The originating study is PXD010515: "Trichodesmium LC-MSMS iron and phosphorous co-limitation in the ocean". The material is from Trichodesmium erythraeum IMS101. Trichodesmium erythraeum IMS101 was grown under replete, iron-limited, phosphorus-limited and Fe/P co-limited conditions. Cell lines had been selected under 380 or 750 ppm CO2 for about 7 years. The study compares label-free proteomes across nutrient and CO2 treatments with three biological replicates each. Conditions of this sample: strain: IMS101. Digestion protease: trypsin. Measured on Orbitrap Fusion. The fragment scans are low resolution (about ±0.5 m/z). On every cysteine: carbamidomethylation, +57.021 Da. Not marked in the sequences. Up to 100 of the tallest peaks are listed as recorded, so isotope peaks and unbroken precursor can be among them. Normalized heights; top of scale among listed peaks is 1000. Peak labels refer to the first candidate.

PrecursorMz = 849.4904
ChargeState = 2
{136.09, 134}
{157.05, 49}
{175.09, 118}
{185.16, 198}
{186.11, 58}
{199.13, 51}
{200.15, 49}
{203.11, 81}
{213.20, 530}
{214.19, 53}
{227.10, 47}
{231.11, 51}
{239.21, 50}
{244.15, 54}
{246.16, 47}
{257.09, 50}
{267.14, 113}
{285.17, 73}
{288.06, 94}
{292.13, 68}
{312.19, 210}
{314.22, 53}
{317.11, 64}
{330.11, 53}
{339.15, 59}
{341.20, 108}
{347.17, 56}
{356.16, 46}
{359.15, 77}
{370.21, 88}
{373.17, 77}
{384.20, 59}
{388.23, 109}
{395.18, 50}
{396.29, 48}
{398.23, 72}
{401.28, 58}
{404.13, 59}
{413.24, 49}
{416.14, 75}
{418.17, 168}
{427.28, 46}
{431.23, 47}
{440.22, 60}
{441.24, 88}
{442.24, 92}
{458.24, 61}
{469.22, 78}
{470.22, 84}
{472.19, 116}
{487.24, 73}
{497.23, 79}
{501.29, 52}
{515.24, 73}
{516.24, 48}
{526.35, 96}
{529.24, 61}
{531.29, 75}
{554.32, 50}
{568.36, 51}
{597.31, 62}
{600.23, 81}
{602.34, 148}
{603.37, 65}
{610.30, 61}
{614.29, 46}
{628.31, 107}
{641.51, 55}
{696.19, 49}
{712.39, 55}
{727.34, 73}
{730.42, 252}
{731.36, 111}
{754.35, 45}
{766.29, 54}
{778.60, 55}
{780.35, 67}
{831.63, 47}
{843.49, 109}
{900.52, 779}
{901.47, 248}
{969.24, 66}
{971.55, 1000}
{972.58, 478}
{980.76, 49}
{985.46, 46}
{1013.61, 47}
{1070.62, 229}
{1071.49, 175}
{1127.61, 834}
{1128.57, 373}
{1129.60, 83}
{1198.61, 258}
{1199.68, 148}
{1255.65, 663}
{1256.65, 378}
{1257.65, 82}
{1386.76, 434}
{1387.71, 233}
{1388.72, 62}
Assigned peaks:
| m/z | ion |
|---|---|
| 157.05 | y1-H2O |
| 175.09 | y1 |
| 185.16 | a2 |
| 213.20 | b2 |
| 246.16 | y2 |
| 312.19 | b3 |
| 330.11 | y3-NH3 |
| 347.17 | y3 |
| 401.28 | y4-NH3 |
| 418.17 | y4 |
| 472.19 | a5 |
| 531.29 | y5 |
| 600.23 | y13 2+ or a7 |
| 602.34 | y6 |
| 603.37 | y6 isotope |
| 610.30 | b7-H2O |
| 628.31 | b7 |
| 712.39 | y7-H2O |
| 727.34 | b8 |
| 730.42 | y7 |
| 731.36 | y7 isotope |
| 780.35 | b9-H2O |
| 843.49 | y8 |
| 900.52 | y9 |
| 901.47 | y9 isotope |
| 971.55 | y10 |
| 972.58 | y10 isotope |
| 1070.62 | y11 |
| 1071.49 | y11 isotope |
| 1127.61 | y12 |
| 1128.57 | y12 isotope |
| 1198.61 | y13 |
| 1199.68 | y13 isotope |
| 1255.65 | y14 |
| 1256.65 | y14 isotope |
| 1386.76 | y15 |
| 1387.71 | y15 isotope |
Possible peptides:
1. VLVMGAGVAGLQAIATAR [0.99]
Modifications: none | Formula: C74H132N22O21S | Theoretical neutral mass: 1696.9658 Da | Error: +0.3 ppm | Matched intensity: 69% | Cleavages seen: 16 of 17 | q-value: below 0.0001 | From protein: NAD(P) transhydrogenase subunit alpha part 1 (Tery_4705, Q10VQ6) | Organism: Trichodesmium erythraeum | Measured neutral mass: 1696.966 Da